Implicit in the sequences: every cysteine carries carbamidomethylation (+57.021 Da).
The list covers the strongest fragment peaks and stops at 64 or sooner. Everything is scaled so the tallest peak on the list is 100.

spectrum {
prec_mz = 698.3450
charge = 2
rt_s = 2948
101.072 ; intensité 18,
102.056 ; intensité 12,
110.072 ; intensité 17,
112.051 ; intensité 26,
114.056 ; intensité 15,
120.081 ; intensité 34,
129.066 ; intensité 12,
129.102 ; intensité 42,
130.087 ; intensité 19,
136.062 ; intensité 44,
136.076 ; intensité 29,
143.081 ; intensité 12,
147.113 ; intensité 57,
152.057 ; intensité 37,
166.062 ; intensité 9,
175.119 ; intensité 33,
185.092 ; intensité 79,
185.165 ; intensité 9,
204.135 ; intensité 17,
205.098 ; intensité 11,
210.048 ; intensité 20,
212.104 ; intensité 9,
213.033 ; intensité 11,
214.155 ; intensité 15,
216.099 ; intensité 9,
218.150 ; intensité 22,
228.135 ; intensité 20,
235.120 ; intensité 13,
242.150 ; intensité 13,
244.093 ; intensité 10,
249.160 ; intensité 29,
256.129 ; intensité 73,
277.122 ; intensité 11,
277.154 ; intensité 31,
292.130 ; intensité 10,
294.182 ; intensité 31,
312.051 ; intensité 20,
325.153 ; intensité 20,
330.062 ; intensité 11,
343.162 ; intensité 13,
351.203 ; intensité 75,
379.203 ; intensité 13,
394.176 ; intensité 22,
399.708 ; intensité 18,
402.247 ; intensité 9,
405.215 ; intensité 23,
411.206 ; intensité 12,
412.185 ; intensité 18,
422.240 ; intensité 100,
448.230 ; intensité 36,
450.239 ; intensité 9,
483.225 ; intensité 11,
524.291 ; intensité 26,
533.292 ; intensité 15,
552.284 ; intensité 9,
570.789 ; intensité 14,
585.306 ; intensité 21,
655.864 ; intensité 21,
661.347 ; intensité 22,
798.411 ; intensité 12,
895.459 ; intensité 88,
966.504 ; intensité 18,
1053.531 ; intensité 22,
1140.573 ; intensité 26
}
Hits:
- [+42.0106]-AAASSAPHQMQVR	secure
Chemical formula: C57H94N20O19S | Explained intensity: 38% | Bond coverage: 11 of 12 | From protein: ZZ-type domain-containing protein (sqst-1, Q22436)
What each peak is: Imm-Q (101.07), Imm-H (110.07), b1 (114.06), y1 (175.12), b2 (185.09), a3 (228.14), b3 (256.13), b4-H2O (325.15), b4 (343.16), y6++ (399.71), y3 (402.25), b5-H2O (412.19), y7++ (448.23), b6-H2O (483.23), y4 (533.29), y10++ (570.79), y5 (661.35), y6 (798.41), y7 (895.46), y8 (966.50), y9 (1053.53), y10 (1140.57)

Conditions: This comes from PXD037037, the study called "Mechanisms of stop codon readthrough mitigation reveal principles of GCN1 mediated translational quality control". Species in the dataset: Caenorhabditis elegans and Homo sapiens. Proteolytic enzyme: trypsin. Fragmentation: HCD; instrument: Q Exactive HF.